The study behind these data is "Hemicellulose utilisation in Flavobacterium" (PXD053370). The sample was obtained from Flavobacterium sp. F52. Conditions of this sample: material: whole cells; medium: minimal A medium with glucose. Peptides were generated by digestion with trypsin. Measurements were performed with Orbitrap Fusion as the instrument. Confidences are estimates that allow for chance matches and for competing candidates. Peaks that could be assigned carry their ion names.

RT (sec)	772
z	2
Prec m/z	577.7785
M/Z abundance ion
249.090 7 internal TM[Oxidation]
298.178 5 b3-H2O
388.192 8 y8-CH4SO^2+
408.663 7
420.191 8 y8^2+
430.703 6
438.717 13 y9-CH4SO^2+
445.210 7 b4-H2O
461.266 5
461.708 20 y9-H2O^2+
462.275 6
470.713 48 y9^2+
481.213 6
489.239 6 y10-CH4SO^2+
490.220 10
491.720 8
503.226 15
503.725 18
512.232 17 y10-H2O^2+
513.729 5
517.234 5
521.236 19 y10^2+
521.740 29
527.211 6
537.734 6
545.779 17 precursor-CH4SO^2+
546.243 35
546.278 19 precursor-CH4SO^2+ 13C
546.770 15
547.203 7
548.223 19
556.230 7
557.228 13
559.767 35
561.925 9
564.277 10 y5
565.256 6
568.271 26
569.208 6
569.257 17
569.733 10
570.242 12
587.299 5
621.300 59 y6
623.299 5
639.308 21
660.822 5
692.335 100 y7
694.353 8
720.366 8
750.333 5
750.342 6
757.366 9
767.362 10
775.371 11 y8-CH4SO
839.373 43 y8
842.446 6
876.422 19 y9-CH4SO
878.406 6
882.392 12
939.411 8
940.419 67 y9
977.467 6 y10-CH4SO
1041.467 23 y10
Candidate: ITTM[Oxidation]AGC[Carbamidomethyl]SAVK
Reliability: near certain
PTMs: oxidation on M4 and carbamidomethylation on C7 | Monoisotopic mass: 1153.5471 Da | Share of listed intensity explained: 53% | Measured neutral mass: 1153.542 Da | Residues the ladder does not order: C7-K11